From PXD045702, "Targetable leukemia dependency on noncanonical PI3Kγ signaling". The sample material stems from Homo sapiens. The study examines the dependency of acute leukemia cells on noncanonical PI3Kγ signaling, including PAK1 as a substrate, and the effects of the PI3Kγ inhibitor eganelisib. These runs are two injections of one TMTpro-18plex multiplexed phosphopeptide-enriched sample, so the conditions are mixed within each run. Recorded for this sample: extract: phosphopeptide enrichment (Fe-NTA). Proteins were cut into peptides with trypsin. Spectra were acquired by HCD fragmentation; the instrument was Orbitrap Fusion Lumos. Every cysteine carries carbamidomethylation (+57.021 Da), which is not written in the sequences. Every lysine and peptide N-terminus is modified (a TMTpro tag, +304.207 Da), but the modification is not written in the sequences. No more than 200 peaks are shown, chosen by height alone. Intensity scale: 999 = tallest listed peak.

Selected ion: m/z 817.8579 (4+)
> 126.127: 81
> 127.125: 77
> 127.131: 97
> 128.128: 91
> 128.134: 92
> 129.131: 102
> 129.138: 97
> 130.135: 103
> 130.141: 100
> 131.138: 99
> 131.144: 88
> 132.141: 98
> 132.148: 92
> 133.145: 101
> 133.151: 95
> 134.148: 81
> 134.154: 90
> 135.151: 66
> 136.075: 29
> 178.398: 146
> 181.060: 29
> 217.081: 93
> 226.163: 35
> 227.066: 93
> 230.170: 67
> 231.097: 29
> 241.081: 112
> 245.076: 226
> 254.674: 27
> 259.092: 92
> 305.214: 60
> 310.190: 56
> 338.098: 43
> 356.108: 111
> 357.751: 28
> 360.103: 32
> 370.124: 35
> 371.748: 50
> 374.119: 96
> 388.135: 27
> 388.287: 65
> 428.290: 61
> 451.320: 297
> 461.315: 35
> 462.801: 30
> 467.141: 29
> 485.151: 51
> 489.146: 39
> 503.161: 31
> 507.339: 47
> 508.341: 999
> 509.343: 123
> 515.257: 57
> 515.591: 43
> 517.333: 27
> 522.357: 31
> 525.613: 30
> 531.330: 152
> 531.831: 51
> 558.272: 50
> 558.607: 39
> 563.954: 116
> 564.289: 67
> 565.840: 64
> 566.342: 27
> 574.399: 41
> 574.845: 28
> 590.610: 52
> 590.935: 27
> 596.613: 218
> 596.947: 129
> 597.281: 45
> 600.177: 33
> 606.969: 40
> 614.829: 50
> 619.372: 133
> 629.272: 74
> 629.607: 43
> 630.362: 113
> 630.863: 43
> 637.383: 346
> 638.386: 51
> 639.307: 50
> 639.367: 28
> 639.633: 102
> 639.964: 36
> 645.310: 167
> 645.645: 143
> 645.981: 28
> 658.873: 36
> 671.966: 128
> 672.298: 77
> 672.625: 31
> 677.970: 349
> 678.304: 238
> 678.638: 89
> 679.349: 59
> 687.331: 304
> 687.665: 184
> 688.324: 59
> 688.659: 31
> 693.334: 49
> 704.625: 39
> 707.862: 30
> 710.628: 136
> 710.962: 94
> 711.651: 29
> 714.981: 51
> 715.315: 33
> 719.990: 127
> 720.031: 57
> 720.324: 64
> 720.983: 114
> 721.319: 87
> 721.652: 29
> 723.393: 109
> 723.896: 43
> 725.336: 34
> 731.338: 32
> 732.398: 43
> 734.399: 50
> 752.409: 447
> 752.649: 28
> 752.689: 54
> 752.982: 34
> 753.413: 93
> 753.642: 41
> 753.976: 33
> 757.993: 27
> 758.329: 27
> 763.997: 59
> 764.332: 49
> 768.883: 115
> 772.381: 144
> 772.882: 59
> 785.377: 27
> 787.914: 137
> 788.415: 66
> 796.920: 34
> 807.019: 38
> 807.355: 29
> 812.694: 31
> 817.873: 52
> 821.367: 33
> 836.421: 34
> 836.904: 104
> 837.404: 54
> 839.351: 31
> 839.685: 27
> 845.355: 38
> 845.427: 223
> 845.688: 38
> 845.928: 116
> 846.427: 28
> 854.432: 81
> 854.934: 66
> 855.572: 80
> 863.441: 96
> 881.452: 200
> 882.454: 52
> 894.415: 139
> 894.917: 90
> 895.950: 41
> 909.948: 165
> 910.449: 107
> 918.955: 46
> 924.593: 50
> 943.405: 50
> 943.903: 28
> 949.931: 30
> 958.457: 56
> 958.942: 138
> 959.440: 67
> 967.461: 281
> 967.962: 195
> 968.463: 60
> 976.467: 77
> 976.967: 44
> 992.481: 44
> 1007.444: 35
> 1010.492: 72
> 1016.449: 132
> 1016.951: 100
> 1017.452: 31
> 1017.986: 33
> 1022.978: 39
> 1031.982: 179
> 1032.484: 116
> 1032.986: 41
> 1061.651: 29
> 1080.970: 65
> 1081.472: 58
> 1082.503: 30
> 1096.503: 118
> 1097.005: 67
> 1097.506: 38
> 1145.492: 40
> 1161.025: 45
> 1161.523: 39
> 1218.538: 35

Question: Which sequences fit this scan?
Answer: RLPALS[+79.9663]HS[+79.9663]EGEEDEDEEEDEGK (99%)

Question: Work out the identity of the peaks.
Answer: 451.320 -> y1; 226.163 -> y1^2+; 508.341 -> y2; 254.674 -> y2^2+; 637.383 -> y3; 752.409 -> y4; 881.452 -> y5; 1010.492 -> y6; 461.315 -> b1; 574.399 -> b2; 371.748 -> b4^2+; 855.572 -> b5; 428.290 -> b5^2+; 821.367 -> b11^2+; 590.935 -> b12^3+; 943.405 -> b13^2+; 629.272 -> b13^3+; 710.628 -> b15^3+; 753.642 -> b16^3+; 619.372 -> y3-18; 310.190 -> y3-18^2+; 734.399 -> y4-18; 863.441 -> y5-18; 992.481 -> y6-18; 924.593 -> b6-98; 462.801 -> b6-98^2+; 1061.651 -> b7-98; 531.330 -> b7-98^2+; 614.829 -> b8-98^2+; 679.349 -> b9-98^2+; 707.862 -> b10-98^2+; 772.381 -> b11-98^2+; 836.904 -> b12-98^2+; 894.415 -> b13-98^2+; 958.942 -> b14-98^2+; 1016.449 -> b15-98^2+; 1080.970 -> b16-98^2+; 1145.492 -> b17-98^2+; 217.081 -> int. ED-28; 227.066 -> int. ED-18; 231.097 -> int. EE-28; 241.081 -> int. EE-18; 245.076 -> int. ED; 259.092 -> int. EE; 356.108 -> int. EED-18; 360.103 -> int. DED; 370.124 -> int. EEE-18; 374.119 -> int. EED; 388.135 -> int. EEE; 489.146 -> int. EDED; 503.161 -> int. EEDE; 305.214 -> intact tag; 126.127 -> reporter ion; 127.125 -> reporter ion; 127.131 -> reporter ion; 128.128 -> reporter ion; 128.134 -> reporter ion; 129.131 -> reporter ion; 129.138 -> reporter ion; 130.135 -> reporter ion; 130.141 -> reporter ion; 131.138 -> reporter ion; 131.144 -> reporter ion; 132.141 -> reporter ion; 132.148 -> reporter ion; 133.145 -> reporter ion; 133.151 -> reporter ion; 134.148 -> reporter ion; 134.154 -> reporter ion; 135.151 -> reporter ion; 509.343 -> y2 isotope; 531.831 -> b7-98^2+ isotope; 629.607 -> b13^3+ isotope; 638.386 -> y3 isotope; 710.962 -> b15^3+ isotope; 753.976 -> b16^3+ isotope; 772.882 -> b11-98^2+ isotope; 837.404 -> b12-98^2+ isotope; 882.454 -> y5 isotope; 894.917 -> b13-98^2+ isotope; 943.903 -> b13^2+ isotope; 959.440 -> b14-98^2+ isotope; 1016.951 -> b15-98^2+ isotope; 1017.452 -> b15-98^2+ 2nd isotope; 1081.472 -> b16-98^2+ isotope

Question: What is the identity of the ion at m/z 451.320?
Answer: It is y1 at m/z 451.320: the last residue (K), charge 1+.

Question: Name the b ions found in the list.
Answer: b1, b2, b4, b5, b11, b12, b13, b15 and b16.

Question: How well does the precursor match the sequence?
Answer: Expected m/z 817.8570; deviation +1.0 ppm.